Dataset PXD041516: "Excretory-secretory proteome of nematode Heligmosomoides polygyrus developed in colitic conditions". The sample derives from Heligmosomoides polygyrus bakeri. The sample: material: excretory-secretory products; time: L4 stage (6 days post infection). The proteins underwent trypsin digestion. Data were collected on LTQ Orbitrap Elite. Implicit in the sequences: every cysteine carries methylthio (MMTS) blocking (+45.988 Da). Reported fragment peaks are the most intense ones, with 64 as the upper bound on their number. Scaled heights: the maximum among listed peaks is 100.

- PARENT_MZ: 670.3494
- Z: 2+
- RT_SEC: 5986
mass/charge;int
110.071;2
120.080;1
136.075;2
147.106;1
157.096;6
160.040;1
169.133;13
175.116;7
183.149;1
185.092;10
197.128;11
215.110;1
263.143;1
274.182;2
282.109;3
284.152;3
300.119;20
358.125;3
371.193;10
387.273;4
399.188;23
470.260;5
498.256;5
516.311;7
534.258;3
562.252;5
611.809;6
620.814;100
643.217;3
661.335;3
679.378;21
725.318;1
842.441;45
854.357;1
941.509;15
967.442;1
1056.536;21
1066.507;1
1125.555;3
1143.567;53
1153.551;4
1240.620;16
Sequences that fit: {"VPSDVYYELVR": "99%"}
Chemical formula: C62H94N14O19 | Error: +1.7 ppm | Bond coverage: 10 of 10 | Protein: VWFA domain-containing protein (HPBE_LOCUS5306, A0A3P8AHZ4) | Protein positions: 2198-2208 | Organism: Heligmosomoides polygyrus | Neutral mass: 1338.684 Da | Order not shown by the fragments: none
What each peak is: y1 +R 175.116, y3 +LV 387.273, y4 +E 516.311, y5 +Y 679.378, y6 +Y 842.441, y7 +V 941.509, y8 +D 1056.536, y9 +S 1143.567, y10 +P 1240.620, y10++ 620.814, b2 +VP 197.128, b4 +SD 399.188, b5 +V 498.256, b9 1066.507, y9-H2O 1125.555, y10-H2O++ 611.809, a2 169.133, a4 371.193, a5 470.260, internal-PS-CO 157.096, internal-PS 185.092, internal-PSD-H2O 282.109, internal-PSD 300.119, internal-PSDVY 562.252, internal-PSDVYY 725.318, Y immonium 136.075